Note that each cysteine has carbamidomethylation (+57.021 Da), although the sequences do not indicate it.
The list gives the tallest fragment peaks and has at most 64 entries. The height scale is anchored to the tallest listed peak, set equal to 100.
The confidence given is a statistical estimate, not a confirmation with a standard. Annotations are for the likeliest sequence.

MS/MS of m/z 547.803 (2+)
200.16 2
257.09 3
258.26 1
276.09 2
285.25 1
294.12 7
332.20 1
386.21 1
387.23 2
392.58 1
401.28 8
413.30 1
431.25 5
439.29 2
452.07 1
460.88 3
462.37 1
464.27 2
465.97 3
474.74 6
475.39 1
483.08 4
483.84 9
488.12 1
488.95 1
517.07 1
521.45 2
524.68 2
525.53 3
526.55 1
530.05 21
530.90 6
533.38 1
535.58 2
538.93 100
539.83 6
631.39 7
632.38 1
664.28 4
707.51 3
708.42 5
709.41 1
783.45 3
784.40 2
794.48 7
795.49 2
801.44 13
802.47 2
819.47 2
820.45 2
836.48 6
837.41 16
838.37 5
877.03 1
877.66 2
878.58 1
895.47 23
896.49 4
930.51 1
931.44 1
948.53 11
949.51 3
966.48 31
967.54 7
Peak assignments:
ion	m/z
p-H2O^2	538.93
y8	966.48
y7	895.47
b7	801.44
b8	948.53
y8^2	483.84
b7^2	401.28
y8 iso1	967.54
y5	631.39
y6	794.48
y2	294.12
y3	431.25
y7 iso1	896.49
b6	664.28
b7-H2O	783.45
y2-H2O	276.09
b2	200.16
b7 iso1	802.47
y6 iso1	795.49
y5 iso1	632.38
Assignment: KATYTVHFK
Confidence: very high
Runners-up: nothing close
Mods: none
Chemical formula: C52H79N13O13
Calculated mass: 1093.5920 Da
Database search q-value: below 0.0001
Protein: 65 kDa membrane protein (NWMN_1872, A6QIG2)
Position in protein: 430-438
Organism: Staphylococcus aureus
Observed mass: 1093.591 Da
Residues whose order the peaks leave open: T5-V6

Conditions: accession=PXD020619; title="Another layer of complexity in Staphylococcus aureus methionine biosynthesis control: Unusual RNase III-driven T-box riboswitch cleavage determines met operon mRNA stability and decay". Species: Staphylococcus aureus subsp. aureus str. Newman. Digestion protease: trypsin. Fragmentation technique: CID. Low-resolution MS/MS; allow 0.5 m/z on fragment masses.